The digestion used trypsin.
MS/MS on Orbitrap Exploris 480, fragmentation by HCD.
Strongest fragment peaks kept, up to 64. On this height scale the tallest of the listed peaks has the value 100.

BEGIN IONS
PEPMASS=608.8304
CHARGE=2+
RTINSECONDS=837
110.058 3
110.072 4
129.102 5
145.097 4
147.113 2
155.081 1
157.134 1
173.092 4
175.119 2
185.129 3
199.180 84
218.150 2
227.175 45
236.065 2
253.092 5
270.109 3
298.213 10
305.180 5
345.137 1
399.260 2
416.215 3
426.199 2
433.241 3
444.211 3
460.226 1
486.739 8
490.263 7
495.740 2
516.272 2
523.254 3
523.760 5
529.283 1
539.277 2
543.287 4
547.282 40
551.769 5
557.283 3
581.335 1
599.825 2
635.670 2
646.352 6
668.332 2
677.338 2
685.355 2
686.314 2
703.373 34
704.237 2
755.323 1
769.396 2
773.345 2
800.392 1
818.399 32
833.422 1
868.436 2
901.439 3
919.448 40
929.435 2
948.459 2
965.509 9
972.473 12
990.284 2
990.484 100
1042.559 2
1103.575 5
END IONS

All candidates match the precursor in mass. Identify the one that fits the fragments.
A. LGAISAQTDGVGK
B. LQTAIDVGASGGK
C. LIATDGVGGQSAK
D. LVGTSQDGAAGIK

C fits best. Count the b and y ions that match: 2 for A, 2 for B, 16 for C and 2 for D.

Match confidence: 99%
Fragment ions:
147.11	y1 +K
218.15	y2 +A
305.18	y3 +S
433.24	y4 +Q
490.26	y5 +G
547.28	y6 +G
646.35	y7 +V
703.37	y8 +G
818.40	y9 +D
919.45	y10 +T
460.23	y10++
990.48	y11 +A
1103.58	y12 +I
227.18	b2 +LI
298.21	b3 +A
399.26	b4 +T
129.10	y1-H2O
416.22	y4-NH3
800.39	y9-H2O
901.44	y10-H2O
972.47	y11-H2O
486.74	y11-H2O++
543.29	y12-H2O++
199.18	a2
599.83	precursor-H2O++
145.10	internal AT-CO
155.08	internal AT-H2O
157.13	internal IA-CO
173.09	internal AT
185.13	internal IA